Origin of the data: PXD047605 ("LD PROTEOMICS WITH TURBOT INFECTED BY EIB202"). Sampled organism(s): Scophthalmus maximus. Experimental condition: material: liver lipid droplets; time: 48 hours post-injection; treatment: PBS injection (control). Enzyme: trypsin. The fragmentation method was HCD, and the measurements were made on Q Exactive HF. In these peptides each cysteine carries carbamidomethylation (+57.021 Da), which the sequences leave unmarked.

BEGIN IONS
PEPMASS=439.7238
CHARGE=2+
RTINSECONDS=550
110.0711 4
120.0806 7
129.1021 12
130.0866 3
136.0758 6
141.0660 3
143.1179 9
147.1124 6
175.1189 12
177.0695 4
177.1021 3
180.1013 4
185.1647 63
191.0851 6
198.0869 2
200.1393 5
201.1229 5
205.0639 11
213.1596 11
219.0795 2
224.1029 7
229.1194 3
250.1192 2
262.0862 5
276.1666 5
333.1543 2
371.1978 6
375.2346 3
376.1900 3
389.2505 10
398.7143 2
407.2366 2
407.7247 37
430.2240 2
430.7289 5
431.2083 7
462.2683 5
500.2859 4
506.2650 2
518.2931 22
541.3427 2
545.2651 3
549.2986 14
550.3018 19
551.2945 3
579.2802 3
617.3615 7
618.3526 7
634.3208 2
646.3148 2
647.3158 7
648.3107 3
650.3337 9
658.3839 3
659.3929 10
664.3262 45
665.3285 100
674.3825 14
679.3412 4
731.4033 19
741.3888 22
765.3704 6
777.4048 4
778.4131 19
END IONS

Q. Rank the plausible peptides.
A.
1. M(ox)GGVELTR	0.99

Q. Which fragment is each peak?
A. {"141.07": "b2-CH4SO", "175.12": "y1", "177.07": "a2", "198.09": "b3-CH4SO", "205.06": "b2", "262.09": "b3", "276.17": "y2", "389.25": "y3", "407.72": "p-CH4SO++", "431.21": "p-NH3++", "500.29": "y4-H2O", "518.29": "y4", "617.36": "y5", "674.38": "y6", "731.40": "y7"}

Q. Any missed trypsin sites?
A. There are none.